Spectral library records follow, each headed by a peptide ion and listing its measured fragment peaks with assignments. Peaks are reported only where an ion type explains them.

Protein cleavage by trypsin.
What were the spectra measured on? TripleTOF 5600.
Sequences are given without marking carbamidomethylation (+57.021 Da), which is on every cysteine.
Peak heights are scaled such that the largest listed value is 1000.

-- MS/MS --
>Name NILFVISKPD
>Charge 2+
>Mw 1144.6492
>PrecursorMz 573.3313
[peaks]
120.080:220 <F immonium>
200.138:1000 <a2>
216.132:334 <SK internal>
228.133:718 <b2>
231.096:580 <y2>
233.164:171 <LF-CO internal>
261.160:310 <LF internal>
329.216:124 <ISK internal>
341.219:562 <b3>
359.193:187 <y3>
360.227:186 <LFV internal>
446.222:388 <y4>
447.261:93 <FVIS internal>
460.288:78 <a4>
473.312:78 <ILFV internal>
488.293:155 <b4>
559.308:326 <y5>
587.358:78 <b5>
658.374:485 <y6>
787.457:62 <b7>
805.444:586 <y7>
915.571:78 <b8>
918.523:677 <y8>
Estimated probability: 99%